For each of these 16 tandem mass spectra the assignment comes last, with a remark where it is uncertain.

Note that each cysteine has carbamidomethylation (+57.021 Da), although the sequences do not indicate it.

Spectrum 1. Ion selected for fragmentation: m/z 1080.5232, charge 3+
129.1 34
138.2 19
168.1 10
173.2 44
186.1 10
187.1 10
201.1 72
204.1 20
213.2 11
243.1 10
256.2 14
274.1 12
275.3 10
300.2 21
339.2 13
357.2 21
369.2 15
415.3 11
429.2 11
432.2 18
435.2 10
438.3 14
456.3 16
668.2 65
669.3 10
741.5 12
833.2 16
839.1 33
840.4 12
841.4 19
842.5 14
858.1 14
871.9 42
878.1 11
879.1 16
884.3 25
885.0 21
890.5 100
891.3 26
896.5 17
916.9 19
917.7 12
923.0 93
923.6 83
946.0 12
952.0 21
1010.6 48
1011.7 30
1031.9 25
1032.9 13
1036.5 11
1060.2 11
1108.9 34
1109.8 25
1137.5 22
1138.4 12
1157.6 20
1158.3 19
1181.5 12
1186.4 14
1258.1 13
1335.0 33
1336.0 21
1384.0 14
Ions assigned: -
Leading candidate: none found
Neutral mass: 3238.548 Da

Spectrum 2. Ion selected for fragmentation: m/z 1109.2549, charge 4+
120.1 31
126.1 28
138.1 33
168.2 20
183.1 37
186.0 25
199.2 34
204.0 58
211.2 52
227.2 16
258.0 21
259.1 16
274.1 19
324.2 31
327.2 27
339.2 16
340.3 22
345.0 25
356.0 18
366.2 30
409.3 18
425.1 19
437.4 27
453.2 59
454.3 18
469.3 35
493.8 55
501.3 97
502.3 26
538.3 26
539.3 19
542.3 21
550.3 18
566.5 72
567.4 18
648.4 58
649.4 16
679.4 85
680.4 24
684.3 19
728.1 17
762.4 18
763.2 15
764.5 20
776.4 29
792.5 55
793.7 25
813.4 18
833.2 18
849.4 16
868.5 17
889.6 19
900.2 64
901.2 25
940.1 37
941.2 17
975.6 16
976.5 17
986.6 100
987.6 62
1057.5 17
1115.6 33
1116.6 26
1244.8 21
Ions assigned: -
Leading candidate: no reliable match
Neutral mass: 4432.990 Da

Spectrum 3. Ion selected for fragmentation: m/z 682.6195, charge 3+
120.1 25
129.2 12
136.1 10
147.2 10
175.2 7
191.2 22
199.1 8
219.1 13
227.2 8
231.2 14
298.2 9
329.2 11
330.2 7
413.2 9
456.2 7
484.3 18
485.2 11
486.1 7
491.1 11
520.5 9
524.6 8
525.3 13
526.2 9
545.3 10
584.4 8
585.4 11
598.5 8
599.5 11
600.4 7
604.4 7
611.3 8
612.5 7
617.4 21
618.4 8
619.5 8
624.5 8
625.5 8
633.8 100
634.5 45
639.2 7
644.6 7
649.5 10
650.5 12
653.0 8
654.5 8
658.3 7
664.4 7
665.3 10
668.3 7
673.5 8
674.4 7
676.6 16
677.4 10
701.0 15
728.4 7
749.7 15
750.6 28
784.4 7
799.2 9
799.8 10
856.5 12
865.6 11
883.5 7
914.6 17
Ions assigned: 120.1 is F immonium; 175.2 is y1+; 191.2 is a2+; 219.1 is b2+; 617.4 is y5+; 618.4 is y5+ iso1; 701.0 is y12-H3PO4++; 749.7 is y12++; 750.6 is b14-H3PO4++ or y13-H3PO4++; 784.4 is y6+; 799.2 is y13++ or b14++; 856.5 is b15++; 865.6 is y15-H3PO4++; 914.6 is y15++
Leading candidate: AFTEVFLDDSHS[Phospho]PANCR
Estimated probability: 95%
Monoisotopic mass: 2044.8350 Da
Precursor mass error: +0.8 ppm
Source protein: Autophagy-related protein 2 homolog B (ATG2B, Q96BY7)
Neutral mass: 2044.837 Da

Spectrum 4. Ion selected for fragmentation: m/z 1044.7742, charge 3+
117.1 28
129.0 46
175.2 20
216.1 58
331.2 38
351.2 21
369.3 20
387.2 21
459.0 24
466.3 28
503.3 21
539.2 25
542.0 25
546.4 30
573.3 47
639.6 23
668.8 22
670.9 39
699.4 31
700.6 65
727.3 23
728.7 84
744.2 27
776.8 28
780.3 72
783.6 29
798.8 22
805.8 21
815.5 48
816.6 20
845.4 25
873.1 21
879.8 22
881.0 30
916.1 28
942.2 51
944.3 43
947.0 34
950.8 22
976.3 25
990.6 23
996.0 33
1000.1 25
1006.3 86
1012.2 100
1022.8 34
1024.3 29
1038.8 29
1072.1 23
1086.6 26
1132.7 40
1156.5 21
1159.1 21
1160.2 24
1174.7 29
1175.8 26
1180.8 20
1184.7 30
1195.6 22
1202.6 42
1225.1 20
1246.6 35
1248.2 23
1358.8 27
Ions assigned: 175.2 is y1+; 351.2 is y7++; 369.3 is b3-H2O+; 387.2 is b3+; 466.3 is y9++; 573.3 is y6+; 700.6 is y13++; 727.3 is b7-NH3+; 728.7 is y14++; 744.2 is b7+; 780.3 is b15-H2O++; 815.5 is b8+; 873.1 is b25+++; 916.1 is y17++; 1012.2 is precursor-H3PO4+++; 1024.3 is y19++; 1038.8 is precursor-H2O+++; 1086.6 is b11+; 1159.1 is b22++; 1202.6 is y12-H3PO4+; 1225.1 is y25-H3PO4++
Leading candidate: KEEQAASAAAEDTCDVGVSS[Phospho]DDDKGAQAAR
Estimated probability: 60%
Other possibilities: KEEQAASAAAEDTCDVGVS[Phospho]SDDDKGAQAAR (25%)
Source protein: Phosphatidate phosphatase LPIN2 (LPIN2, Q92539)
Neutral mass: 3131.301 Da

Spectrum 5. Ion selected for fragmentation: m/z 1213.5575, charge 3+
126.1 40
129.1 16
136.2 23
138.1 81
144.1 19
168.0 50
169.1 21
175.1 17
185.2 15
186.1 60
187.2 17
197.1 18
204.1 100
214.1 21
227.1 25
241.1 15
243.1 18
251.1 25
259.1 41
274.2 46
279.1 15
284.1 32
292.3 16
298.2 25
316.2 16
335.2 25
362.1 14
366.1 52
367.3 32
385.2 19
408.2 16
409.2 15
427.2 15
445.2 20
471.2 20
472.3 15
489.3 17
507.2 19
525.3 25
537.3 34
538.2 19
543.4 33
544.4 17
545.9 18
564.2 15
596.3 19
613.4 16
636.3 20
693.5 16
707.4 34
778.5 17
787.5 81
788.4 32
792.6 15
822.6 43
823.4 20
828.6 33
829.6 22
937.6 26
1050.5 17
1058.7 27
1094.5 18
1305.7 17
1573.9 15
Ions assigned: -
Leading candidate: no confident match
Neutral mass: 3637.651 Da

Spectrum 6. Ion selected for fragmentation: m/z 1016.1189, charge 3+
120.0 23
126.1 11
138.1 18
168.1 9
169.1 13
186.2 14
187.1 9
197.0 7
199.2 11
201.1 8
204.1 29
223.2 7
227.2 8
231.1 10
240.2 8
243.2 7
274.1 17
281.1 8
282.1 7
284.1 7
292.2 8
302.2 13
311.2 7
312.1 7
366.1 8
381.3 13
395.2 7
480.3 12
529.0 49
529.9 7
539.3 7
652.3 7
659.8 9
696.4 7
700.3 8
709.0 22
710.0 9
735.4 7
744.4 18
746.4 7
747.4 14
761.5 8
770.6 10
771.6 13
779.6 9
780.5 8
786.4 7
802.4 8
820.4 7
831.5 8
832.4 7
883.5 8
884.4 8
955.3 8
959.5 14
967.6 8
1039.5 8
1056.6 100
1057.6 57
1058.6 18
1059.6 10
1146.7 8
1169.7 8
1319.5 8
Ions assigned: -
Leading candidate: none found
Neutral mass: 3045.335 Da

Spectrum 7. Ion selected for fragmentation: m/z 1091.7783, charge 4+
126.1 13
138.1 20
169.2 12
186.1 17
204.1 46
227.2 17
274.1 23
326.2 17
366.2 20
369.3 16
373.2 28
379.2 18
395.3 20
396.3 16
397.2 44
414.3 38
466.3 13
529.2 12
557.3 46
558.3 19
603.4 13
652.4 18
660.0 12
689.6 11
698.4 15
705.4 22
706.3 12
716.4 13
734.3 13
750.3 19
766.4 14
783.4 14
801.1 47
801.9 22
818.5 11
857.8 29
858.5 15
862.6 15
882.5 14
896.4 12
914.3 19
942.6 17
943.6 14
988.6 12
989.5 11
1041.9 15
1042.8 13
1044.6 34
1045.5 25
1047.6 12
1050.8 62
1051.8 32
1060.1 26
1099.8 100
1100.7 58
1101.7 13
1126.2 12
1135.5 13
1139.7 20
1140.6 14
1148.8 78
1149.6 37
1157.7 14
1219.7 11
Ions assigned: -
Leading candidate: not identified
Neutral mass: 4363.084 Da

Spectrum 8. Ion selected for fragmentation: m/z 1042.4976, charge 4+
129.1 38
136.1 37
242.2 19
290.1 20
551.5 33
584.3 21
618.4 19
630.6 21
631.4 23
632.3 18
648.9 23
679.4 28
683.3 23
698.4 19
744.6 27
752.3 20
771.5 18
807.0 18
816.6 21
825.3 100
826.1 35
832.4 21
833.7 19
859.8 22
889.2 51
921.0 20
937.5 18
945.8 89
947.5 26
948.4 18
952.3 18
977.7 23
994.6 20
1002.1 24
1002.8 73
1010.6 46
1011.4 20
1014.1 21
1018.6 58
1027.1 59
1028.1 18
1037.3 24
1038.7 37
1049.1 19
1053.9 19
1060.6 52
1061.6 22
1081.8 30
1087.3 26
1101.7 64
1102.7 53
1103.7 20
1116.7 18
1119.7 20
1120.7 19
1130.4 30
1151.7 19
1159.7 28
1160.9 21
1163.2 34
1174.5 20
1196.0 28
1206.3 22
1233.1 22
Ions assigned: 129.1 is y1-H2O+; 136.1 is Y immonium; 290.1 is b3-H2O+; 584.3 is b5+; 618.4 is y5+; 648.9 is y11++; 683.3 is b6+; 744.6 is y20+++; 825.3 is y15++; 832.4 is y7+; 859.8 is y23+++; 889.2 is y16++; 945.8 is y17++; 947.5 is y8+; 948.4 is y8+ iso1; 977.7 is b17-H3PO4++; 1002.1 is y18++; 1060.6 is y9+; 1061.6 is y9+ iso1; 1159.7 is y10+; 1160.9 is y10+ iso1; 1196.0 is b20++
Leading candidate: GSYM[Oxidation]EVEDNRS[Phospho]QVETDDLILKPGVVHVIDVDRGEEK
Estimated probability: 55%
Other possibilities: GSYM[Oxidation]EVEDNRSQVET[Phospho]DDLILKPGVVHVIDVDRGEEK (35%); GS[Phospho]YM[Oxidation]EVEDNRSQVETDDLILKPGVVHVIDVDRGEEK (5%)
Source protein: Aquaporin-4 (AQP4, P55087)
Neutral mass: 4165.961 Da

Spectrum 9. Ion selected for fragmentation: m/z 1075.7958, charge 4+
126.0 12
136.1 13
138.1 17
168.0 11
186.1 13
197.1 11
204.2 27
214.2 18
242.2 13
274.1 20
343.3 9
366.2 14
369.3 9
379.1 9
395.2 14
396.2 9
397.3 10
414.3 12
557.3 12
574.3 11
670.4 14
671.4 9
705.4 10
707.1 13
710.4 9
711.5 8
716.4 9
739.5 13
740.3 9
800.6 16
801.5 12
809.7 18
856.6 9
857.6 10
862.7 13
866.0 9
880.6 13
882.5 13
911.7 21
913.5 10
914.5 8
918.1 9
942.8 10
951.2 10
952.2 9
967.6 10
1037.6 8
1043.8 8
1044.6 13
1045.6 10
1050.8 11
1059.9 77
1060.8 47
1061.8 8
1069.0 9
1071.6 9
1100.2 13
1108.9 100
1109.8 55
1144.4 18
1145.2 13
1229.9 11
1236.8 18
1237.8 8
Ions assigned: 214.2 is a2+; 242.2 is b2+; 343.3 is b3+; 397.3 is b4-NH3+; 414.3 is b4+; 557.3 is b5-NH3+; 574.3 is b5+; 670.4 is y6+; 809.7 is b14++; 866.0 is b15++; 880.6 is y8+; 911.7 is y17++; 913.5 is b8+; 951.2 is b17++; 967.6 is y9+; 1059.9 is y20++ or y21-H3PO4++; 1071.6 is precursor-H2O++++; 1108.9 is y21++; 1144.4 is y22++; 1236.8 is y12+; 1237.8 is y12+ iso1
Leading candidate: QLTACPELPHNVQEILGLAPPAEPHSPS[Phospho]PTASPLPLSPTR
Estimated probability: 55%
Other possibilities: QLTACPELPHNVQEILGLAPPAEPHS[Phospho]PSPTASPLPLSPTR (35%)
Source protein: TBC1 domain family member 17 (TBC1D17, Q9HA65)
Neutral mass: 4299.154 Da

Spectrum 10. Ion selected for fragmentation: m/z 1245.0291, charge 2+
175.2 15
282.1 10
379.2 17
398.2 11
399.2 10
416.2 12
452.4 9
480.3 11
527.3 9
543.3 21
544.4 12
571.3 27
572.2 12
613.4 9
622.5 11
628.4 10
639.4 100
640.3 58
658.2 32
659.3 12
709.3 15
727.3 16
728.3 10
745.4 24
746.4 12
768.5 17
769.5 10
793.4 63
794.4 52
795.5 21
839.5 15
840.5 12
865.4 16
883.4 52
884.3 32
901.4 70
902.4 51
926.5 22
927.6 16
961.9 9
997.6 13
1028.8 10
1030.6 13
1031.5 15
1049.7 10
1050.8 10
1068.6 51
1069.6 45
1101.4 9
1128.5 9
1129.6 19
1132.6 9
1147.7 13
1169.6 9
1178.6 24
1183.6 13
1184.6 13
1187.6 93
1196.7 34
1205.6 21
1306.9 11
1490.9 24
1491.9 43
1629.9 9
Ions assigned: 175.2 is y1+; 379.2 is y3+; 416.2 is b4-H2O+; 543.3 is a5+; 571.3 is b5+; 572.2 is b5+ iso1; 639.4 is y5+; 658.2 is b6+; 659.3 is b6+ iso1; 727.3 is b7-H2O+; 745.4 is b7+; 746.4 is b7+ iso1; 768.5 is y6+; 769.5 is y6+ iso1; 839.5 is y7+; 901.4 is b9-H3PO4+; 902.4 is b9-H3PO4+ iso1; 926.5 is y8+; 927.6 is y8+ iso1; 997.6 is y9+; 1068.6 is y10+; 1183.6 is y11+; 1490.9 is y14+
Leading candidate: TATCHSSS[Phospho]SPPIDAASAEPYGFR
Estimated probability: 70%
Other possibilities: TATCHSSSS[Phospho]PPIDAASAEPYGFR (25%); TATCHSS[Phospho]SSPPIDAASAEPYGFR (5%)
Source protein: Microtubule-associated protein 1B (MAP1B, P46821)
Neutral mass: 2488.044 Da

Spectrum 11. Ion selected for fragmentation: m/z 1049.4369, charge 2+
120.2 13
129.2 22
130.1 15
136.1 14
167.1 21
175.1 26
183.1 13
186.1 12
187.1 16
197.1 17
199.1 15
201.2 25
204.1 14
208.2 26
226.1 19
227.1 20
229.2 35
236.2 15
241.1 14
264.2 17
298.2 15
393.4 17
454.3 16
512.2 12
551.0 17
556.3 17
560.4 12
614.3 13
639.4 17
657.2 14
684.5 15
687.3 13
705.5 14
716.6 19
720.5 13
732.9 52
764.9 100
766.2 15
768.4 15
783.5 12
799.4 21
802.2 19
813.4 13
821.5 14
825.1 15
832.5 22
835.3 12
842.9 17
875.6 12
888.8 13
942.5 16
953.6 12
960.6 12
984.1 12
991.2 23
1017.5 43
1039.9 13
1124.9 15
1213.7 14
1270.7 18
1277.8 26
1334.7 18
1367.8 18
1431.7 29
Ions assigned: 120.2 is F immonium; 136.1 is Y immonium; 175.1 is y1+; 201.2 is a2+; 229.2 is b2+; 298.2 is b3-H2O+; 393.4 is y3+; 556.3 is y4+; 639.4 is y10++ or a6+; 716.6 is y12++; 764.9 is y13++; 799.4 is y14-H3PO4++; 821.5 is b8+; 832.5 is y6+; 960.6 is y7+; 1017.5 is y8+; 1277.8 is y10+; 1334.7 is y11+; 1431.7 is y12+
Leading candidate: DLSSS[Phospho]PPGPYGQEM[Oxidation]YAFR
Estimated probability: 85%
Other possibilities: DLSS[Phospho]SPPGPYGQEM[Oxidation]YAFR (5%); DLS[Phospho]SSPPGPYGQEM[Oxidation]YAFR (5%)
Monoisotopic mass: 2096.8551 Da
Precursor mass error: +2.0 ppm
Source protein: 5'-AMP-activated protein kinase subunit beta-2 (PRKAB2, O43741)
Neutral mass: 2096.859 Da

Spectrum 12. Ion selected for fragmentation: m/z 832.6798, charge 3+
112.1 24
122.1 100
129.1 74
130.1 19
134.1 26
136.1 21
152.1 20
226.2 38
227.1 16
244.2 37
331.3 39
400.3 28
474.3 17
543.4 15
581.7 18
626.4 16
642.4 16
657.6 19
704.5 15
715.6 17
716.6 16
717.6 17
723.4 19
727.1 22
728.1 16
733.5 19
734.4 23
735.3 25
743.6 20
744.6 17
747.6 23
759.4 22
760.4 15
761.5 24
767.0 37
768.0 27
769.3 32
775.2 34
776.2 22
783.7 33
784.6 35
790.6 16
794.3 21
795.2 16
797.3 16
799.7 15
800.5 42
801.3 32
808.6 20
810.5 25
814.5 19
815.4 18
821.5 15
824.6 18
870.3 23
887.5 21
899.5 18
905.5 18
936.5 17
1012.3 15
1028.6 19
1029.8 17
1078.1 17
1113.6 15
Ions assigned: 129.1 is y1-H2O+; 226.2 is b2-H2O+; 244.2 is b2+; 331.3 is y3+; 400.3 is y4-H3PO4+; 474.3 is b4+; 543.4 is b5-H2O+; 626.4 is y5+; 642.4 is b6-H2O+; 747.6 is y14-H3PO4++ or y13++; 761.5 is b7+; 800.5 is precursor-H3PO4+++; 810.5 is y7+; 905.5 is b9+; 1012.3 is y19++; 1078.1 is y21-H3PO4++
Leading candidate: DKTESVTSGPM[Oxidation]SPEGS[Phospho]PSKS[Phospho]PSK
Estimated probability: 80%
Other possibilities: DKTESVTSGPM[Oxidation]SPEGSPS[Phospho]KS[Phospho]PSK (10%)
Source protein: Beta-adducin (ADD2, P35612)
Neutral mass: 2495.018 Da

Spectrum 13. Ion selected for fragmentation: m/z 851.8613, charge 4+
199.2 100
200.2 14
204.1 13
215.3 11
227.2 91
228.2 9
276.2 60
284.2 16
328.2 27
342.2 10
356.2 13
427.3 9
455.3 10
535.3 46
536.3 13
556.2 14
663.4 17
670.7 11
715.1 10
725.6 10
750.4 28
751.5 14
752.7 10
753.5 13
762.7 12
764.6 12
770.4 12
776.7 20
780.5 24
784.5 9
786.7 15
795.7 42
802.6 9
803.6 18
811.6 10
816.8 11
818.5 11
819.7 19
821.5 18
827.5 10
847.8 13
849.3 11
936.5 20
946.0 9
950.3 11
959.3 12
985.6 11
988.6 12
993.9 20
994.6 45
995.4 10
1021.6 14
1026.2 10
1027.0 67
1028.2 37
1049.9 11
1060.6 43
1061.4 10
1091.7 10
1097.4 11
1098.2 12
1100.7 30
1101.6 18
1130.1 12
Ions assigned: 199.2 is a2+; 227.2 is b2+; 276.2 is y2+; 328.2 is b3+; 535.3 is y5+; 536.3 is y5+ iso1; 663.4 is y6+; 750.4 is y7+; 751.5 is y7+ iso1; 776.7 is y14++; 821.5 is y8+; 827.5 is precursor-H3PO4++++; 936.5 is y9+; 994.6 is y17++; 1021.6 is b9-NH3+; 1097.4 is b18++; 1100.7 is y19++
Leading candidate: LLTPDEIKQS[Phospho]PDEFCHSDFEDASQGSDTR
Estimated probability: 90%
Other possibilities: LLT[Phospho]PDEIKQSPDEFCHSDFEDASQGSDTR (5%)
Monoisotopic mass: 3403.4188 Da
Precursor mass error: -0.8 ppm
Source protein: BTB/POZ domain-containing protein KCTD16 (KCTD16, Q68DU8)
Neutral mass: 3403.416 Da

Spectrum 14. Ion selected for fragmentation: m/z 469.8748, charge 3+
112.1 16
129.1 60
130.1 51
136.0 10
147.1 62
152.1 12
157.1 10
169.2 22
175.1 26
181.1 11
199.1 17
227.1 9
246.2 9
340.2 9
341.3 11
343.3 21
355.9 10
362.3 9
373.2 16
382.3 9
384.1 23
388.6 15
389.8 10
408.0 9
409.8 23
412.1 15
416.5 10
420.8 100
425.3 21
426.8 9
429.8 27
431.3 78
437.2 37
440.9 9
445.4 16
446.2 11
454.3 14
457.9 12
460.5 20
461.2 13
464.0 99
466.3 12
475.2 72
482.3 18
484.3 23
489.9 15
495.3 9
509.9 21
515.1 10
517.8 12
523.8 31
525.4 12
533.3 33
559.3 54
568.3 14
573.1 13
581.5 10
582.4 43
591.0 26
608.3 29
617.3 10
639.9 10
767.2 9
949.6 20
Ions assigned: 129.1 is y1-H2O+; 147.1 is y1+; 227.1 is b2-H2O+; 246.2 is y2+; 343.3 is y3+; 409.8 is y7-H3PO4++; 412.1 is y4-H3PO4+; 437.2 is precursor-H3PO4+++; 464.0 is precursor-H2O+++; 484.3 is b8-H3PO4++; 489.9 is y8-H3PO4++; 533.3 is b8++; 582.4 is y9++ or b10-H3PO4++; 591.0 is y10-H3PO4++; 639.9 is y10++
Leading candidate: EDSCHRLS[Phospho]PVK
Estimated probability: 99%
Monoisotopic mass: 1406.6014 Da
Precursor mass error: +0.9 ppm
Source protein: Leucine-rich repeat and calponin homology domain-containing protein 1 (LRCH1, Q9Y2L9)
Neutral mass: 1406.603 Da

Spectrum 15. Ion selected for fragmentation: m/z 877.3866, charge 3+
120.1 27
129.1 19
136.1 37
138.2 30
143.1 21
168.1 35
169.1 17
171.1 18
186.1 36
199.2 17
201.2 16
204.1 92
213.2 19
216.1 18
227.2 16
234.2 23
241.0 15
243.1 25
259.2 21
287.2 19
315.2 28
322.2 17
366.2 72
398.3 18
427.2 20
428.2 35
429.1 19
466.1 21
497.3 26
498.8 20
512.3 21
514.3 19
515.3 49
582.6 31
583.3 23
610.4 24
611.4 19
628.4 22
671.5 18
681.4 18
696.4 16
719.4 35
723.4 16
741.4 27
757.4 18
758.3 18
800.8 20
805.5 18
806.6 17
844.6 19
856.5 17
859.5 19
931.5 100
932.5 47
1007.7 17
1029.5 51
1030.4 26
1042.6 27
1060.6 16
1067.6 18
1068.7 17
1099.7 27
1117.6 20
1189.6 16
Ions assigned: 129.1 is y1-H2O+; 216.1 is b3+; 234.2 is y2+; 287.2 is a4+; 315.2 is b4+; 428.2 is b5+; 497.3 is b6-H2O+; 515.3 is b6+; 610.4 is b7-H2O+; 628.4 is b7+; 719.4 is y7-H3PO4+; 741.4 is b8+; 757.4 is y13++; 856.5 is b9+; 931.5 is y9-H3PO4+; 932.5 is y9-H3PO4+ iso1; 1029.5 is y9+; 1030.4 is y9+ iso1; 1117.6 is b11+
Leading candidate: TGGVLSLIDCTLIEEPDAS[Phospho]DDDSK
Estimated probability: 85%
Other possibilities: TGGVLSLIDCTLIEEPDASDDDS[Phospho]K (15%)
Monoisotopic mass: 2629.1354 Da
Precursor mass error: +1.0 ppm
Source protein: Ras-specific guanine nucleotide-releasing factor 2 (RASGRF2, O14827)
Neutral mass: 2629.138 Da

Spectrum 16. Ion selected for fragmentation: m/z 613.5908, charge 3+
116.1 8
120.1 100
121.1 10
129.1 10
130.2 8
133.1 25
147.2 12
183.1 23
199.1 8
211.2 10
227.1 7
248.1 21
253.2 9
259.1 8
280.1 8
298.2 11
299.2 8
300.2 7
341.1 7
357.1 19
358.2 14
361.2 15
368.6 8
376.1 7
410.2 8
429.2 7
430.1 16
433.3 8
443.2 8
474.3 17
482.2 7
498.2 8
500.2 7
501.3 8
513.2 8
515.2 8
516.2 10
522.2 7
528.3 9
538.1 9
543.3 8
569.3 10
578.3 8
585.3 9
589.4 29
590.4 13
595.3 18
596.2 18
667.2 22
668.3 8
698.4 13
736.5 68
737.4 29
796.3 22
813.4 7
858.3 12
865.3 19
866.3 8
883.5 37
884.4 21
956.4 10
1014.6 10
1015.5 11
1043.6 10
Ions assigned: 120.1 is F immonium; 129.1 is y1-H2O+; 147.2 is y1+; 248.1 is y2+; 361.2 is y3+; 433.3 is y7-H2O++; 474.3 is y4+; 522.2 is y8++; 538.1 is b5+; 543.3 is b9-H2O++; 569.3 is b6-H3PO4+; 589.4 is y5+; 590.4 is y5+ iso1; 667.2 is b6+; 668.3 is b6+ iso1; 736.5 is y6+; 737.4 is y6+ iso1; 796.3 is b7+; 858.3 is b8-H3PO4+; 883.5 is y7+; 956.4 is b8+; 1043.6 is y8+
Leading candidate: APS[Phospho]SDEECFFDLLTK
Estimated probability: 50%
Other possibilities: APSS[Phospho]DEECFFDLLTK (50%)
Source protein: G-protein-signaling modulator 1 (GPSM1, Q86YR5)
Neutral mass: 1837.751 Da

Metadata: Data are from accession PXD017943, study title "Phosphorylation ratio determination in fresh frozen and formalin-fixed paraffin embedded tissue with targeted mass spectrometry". The origin of the sample is Homo sapiens. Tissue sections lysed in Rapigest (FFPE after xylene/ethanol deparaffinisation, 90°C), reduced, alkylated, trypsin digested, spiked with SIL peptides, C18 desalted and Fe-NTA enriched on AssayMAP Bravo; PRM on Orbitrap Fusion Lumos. Spectrometer: Orbitrap Fusion Lumos. The fragment scans are low resolution (about ±0.5 m/z).